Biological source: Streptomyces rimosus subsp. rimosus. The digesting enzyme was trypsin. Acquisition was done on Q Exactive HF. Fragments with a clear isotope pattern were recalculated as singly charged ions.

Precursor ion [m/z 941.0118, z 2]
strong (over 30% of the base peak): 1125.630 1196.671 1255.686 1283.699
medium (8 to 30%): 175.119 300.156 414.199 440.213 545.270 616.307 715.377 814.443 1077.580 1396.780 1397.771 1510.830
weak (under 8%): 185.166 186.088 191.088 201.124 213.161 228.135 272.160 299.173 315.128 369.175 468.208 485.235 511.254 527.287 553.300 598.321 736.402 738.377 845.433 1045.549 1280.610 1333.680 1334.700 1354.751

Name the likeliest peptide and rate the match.
ADLANLSAPTLVVAPTGDR
Posterior probability: 99%

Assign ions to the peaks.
{"175.119": "y1 +R", "545.270": "y5", "616.307": "y6 +A", "715.377": "y7 +V", "814.443": "y8 +V", "1125.630": "y11 +PTL", "1196.671": "y12 +A", "1283.699": "y13 +S", "1396.780": "y14 +L", "1510.830": "y15 +N", "300.156": "b3 +ADL", "485.235": "b5 +AN", "598.321": "b6 +L", "468.208": "b5-NH3", "738.377": "b8-H2O", "272.160": "a3", "185.166": "internal LV-CO", "186.088": "internal AN", "201.124": "internal LS", "213.161": "internal LV", "228.135": "internal NL", "299.173": "internal LAN", "414.199": "internal DLAN"}